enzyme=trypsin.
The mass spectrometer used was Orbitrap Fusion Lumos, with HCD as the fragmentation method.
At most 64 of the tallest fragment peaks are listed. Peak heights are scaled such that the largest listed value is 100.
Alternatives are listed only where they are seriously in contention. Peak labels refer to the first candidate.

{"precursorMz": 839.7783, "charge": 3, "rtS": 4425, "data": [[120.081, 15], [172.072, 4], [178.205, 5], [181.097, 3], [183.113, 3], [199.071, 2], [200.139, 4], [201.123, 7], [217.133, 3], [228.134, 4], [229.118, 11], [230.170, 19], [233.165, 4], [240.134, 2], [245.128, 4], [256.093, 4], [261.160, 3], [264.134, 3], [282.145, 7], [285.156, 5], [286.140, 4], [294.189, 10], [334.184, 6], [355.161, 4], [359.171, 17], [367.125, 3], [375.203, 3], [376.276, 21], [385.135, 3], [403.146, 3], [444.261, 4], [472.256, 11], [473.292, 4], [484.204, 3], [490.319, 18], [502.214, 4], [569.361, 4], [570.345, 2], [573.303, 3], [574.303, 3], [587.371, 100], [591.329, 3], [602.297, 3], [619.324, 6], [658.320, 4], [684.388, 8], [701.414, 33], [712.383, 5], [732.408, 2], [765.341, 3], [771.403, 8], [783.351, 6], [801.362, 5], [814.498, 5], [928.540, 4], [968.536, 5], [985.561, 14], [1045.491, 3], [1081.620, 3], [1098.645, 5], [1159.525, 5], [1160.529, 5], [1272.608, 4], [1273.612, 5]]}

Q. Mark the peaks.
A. imm(F) 120.08, internal GN 172.07, internal NL-CO 200.14, a2 201.12, internal PF-CO 217.13, internal NL 228.13, b2 229.12, tag ion 230.17, internal LF-CO 233.17, internal PF 245.13, internal LF 261.16, internal IGN 285.16, b3 286.14, y3++ 294.19, b4-H2O 355.16, internal PFN 359.17, internal FNL 375.20, y1 376.28, internal EGSE 403.15, internal PFNL 472.26, y2-NH3 473.29, b5-H2O 484.20, y2 490.32, b5 502.21, y3-H2O 569.36, y3-NH3 570.35, y3 587.37, internal PFNLF 619.32, internal PTTPFN 658.32, y4-NH3 684.39, y4 701.41, internal PFNLFI 732.41, b8-H2O 783.35, b8 801.36, y5 814.50, y6 928.54, y7-NH3 968.54, y7 985.56, b10 1045.49, y8-NH3 1081.62, y8 1098.65, b11 1159.53, b11 13C 1160.53, b12 1272.61, b12 13C 1273.61

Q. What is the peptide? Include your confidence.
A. VEGSEPTTPFNLFIGNLNPNK[TMT6plex]
P(correct): 99%

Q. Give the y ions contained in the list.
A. y1, y2, y3, y4, y5, y6, y7 and y8.

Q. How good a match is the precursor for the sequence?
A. The calculated value is m/z 839.7777, and the resulting error is +0.7 ppm.

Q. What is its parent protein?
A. Nucleolin (Ncl, P09405), residues 300 to 320.